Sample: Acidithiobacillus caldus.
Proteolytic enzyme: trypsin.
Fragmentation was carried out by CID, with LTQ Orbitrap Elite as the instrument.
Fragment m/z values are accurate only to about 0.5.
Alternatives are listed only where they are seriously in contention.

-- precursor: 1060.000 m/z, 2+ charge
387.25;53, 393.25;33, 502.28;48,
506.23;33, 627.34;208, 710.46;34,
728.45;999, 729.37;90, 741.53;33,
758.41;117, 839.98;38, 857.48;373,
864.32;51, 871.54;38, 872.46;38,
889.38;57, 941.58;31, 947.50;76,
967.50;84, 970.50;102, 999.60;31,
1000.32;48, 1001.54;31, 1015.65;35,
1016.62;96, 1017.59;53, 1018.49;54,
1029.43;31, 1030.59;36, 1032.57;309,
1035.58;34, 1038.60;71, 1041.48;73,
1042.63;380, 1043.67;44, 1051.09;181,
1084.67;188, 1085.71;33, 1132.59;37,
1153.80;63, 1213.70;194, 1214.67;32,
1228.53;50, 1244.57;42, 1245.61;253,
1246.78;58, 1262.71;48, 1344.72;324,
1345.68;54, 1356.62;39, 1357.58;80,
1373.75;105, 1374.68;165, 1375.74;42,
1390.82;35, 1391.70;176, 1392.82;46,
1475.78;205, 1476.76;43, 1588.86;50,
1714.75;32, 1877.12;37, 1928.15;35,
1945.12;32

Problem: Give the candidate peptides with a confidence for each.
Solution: QNSSNLMMENLEPEDLVR
Reliability: very strong
Alternatives: none close

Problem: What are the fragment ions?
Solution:
| m/z | ion |
|---|---|
| 387.25 | y3 +LVR |
| 502.28 | y4 +D |
| 728.45 | y6 +PE |
| 857.48 | y7 +E |
| 970.50 | y8 +L |
| 1084.67 | y9 +N |
| 1213.70 | y10 +E |
| 1344.72 | y11 +M |
| 1475.78 | y12 +M |
| 1588.86 | y13 +L |
| 1035.58 | b9 |
| 1262.71 | b11 +NL |
| 1391.70 | b12 +E |
| 710.46 | y6-H2O |
| 627.34 | b6-NH3 |
| 758.41 | b7-NH3 |
| 889.38 | b8-NH3 |
| 1018.49 | b9-NH3 |
| 1132.59 | b10-NH3 |
| 1244.57 | b11-H2O |
| 1245.61 | b11-NH3 |
| 1373.75 | b12-H2O |
| 1374.68 | b12-NH3 |
| 1714.75 | b15-H2O |
| 1051.09 | prec-H2O++ |
| 729.37 | y6 13C |
| 1085.71 | y9 13C |
| 1214.67 | y10 13C |
| 1246.78 | b11-NH3 13C |
| 1345.68 | y11 13C |
| 1375.74 | b12-NH3 13C |
| 1392.82 | b12 13C |
| 1476.76 | y12 13C |

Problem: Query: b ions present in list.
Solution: b9, b11 and b12.

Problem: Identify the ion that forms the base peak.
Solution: For m/z 728.45, the assignment is y6: the last 6 residues (PEDLVR), charge 1+.

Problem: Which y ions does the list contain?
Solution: y3, y4, y6, y7, y8, y9, y10, y11, y12 and y13.

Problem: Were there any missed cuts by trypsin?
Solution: Count: 0.